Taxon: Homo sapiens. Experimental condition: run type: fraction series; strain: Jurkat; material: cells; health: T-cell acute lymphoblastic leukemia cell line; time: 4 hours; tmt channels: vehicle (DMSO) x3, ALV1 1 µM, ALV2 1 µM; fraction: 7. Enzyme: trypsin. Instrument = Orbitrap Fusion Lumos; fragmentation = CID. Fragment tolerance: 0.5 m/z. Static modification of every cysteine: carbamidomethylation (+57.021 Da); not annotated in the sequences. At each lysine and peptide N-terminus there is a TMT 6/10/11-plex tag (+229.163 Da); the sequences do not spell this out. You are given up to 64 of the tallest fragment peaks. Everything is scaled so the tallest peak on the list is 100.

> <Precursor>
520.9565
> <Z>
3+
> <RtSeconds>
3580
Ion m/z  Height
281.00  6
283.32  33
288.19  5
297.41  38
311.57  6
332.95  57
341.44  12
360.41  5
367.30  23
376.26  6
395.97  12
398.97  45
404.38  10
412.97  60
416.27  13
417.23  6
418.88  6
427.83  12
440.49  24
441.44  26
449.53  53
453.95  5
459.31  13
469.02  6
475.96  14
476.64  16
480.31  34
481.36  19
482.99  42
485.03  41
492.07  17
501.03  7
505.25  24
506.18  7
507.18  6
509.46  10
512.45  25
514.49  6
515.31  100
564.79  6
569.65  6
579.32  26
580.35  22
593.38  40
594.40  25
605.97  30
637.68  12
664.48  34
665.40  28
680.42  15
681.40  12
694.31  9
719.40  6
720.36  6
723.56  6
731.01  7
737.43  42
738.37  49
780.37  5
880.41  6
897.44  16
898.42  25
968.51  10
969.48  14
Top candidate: HLLACGTYQLR, confident
Modifications: only the fixed ones | Error: +2.0 ppm | Share of listed intensity explained: 56% | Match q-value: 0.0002 | Order not shown by the fragments: none
Fragment ions: 288.19 [y2] | 416.27 [y3] | 579.32 [y4] | 680.42 [y5] | 737.43 [y6] | 897.44 [y7] | 449.53 [y7++] | 968.51 [y8] | 485.03 [y8++] | 367.30 [b1] | 480.31 [b2] | 593.38 [b3] | 297.41 [b3++] | 664.48 [b4] | 332.95 [b4++] | 412.97 [b5++] | 441.44 [b6++] | 492.07 [b7++] | 637.68 [b9++] | 694.31 [b10++] | 719.40 [y6-H2O] | 720.36 [y6-NH3] | 880.41 [y7-NH3] | 482.99 [b7-H2O++] | 515.31 [prec-H2O+++]